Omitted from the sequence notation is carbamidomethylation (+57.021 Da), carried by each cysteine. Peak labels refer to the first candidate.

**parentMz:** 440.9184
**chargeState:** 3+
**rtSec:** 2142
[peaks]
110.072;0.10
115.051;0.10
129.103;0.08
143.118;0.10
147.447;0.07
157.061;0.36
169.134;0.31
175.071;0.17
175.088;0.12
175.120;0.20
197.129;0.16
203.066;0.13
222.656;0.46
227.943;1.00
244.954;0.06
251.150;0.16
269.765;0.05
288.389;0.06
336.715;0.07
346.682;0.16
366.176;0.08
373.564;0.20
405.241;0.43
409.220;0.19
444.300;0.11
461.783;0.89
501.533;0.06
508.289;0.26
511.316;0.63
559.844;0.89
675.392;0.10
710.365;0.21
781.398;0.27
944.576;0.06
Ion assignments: y1 +R 175.120; y3 +LR 444.300; y3(2+) 222.656; y5(2+) +ID 336.715; y6(2+) +H 405.241; y7(2+) +L 461.783; y8(2+) +V 511.316; y9(2+) +P 559.844; y9(3+) 373.564; b2 +SD 203.066; a2 175.071; PV-CO internal 169.134; PV internal 197.129; LH internal 251.150; HID internal 366.176; immonium H 110.072
Match: SDPVLHIDLRR [very strong]
PTMs: none | Calculated mass: 1319.7310 Da | Explained intensity: 60% | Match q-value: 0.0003

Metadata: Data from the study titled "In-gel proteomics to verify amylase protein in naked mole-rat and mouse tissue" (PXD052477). The study covers Mus musculus and Heterocephalus glaber. Sample conditions: extract: in-gel tryptic digest. Proteins were subjected to digestion with trypsin. Recorded with HCD fragmentation (instrument: Orbitrap Exploris 480).